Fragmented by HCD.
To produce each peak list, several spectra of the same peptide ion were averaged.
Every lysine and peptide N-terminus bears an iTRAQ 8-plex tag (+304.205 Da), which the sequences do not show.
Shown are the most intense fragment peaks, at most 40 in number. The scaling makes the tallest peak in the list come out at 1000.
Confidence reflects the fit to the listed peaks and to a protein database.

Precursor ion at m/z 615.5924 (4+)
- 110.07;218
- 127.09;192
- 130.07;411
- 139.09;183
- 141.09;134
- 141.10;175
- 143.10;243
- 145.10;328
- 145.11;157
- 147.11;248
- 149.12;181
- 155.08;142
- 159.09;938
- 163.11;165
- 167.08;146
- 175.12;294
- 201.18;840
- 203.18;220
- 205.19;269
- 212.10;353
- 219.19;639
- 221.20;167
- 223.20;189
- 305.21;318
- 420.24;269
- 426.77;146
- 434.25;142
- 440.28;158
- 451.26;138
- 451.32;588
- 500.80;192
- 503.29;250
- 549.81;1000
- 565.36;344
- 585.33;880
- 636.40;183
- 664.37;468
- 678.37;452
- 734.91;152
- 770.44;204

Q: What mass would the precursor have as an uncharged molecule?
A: The expression (m/z − 1.00728) × 4 evaluates to 2458.340 Da.

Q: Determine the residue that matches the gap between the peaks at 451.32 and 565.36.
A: Taking the difference yields 114.04, in agreement with asparagine (N), residue mass 114.04.

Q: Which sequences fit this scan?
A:
#1 DKMDAWLSGPNANK (firm)

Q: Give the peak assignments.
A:
159.09,W immonium
305.21,whole tag
420.24,b1
426.77,b2++
451.32,y1
549.81,b4++
565.36,y2
585.33,b5++
636.40,y3
678.37,b6++
734.91,b7++

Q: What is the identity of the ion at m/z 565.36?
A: m/z 565.36 = y2; the last 2 residues (NK), charge 1+.